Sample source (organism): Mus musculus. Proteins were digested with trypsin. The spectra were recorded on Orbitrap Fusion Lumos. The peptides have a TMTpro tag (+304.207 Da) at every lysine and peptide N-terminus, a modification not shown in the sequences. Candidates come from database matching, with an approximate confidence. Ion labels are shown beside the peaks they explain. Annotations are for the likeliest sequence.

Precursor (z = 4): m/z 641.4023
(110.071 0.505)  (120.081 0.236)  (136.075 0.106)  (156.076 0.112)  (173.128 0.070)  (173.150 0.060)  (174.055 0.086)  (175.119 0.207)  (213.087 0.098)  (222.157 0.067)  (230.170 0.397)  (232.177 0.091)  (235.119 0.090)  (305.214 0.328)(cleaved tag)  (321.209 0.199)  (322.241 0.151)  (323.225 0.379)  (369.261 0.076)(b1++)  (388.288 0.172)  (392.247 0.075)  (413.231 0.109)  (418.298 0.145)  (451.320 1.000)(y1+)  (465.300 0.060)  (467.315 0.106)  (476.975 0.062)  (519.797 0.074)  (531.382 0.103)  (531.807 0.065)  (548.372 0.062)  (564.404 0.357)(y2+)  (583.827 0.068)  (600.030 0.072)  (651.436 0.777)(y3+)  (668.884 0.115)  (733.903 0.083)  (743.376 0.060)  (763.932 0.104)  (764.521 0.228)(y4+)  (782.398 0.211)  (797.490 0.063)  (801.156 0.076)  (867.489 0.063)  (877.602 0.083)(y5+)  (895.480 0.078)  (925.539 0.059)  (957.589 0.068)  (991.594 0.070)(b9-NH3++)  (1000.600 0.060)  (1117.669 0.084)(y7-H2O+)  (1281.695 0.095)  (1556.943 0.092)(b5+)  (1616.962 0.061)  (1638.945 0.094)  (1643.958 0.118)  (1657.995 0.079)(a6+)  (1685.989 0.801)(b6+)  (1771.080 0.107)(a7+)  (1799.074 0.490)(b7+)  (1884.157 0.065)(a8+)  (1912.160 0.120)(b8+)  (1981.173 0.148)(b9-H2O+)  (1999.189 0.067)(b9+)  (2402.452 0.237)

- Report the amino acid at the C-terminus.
  The residue is lysine (K).

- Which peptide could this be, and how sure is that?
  {"KKEEEELISLK": "very high, 99%"}

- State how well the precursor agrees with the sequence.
  Expected m/z 641.4019; deviation +0.6 ppm.

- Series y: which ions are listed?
  y1, y2, y3, y4 and y5.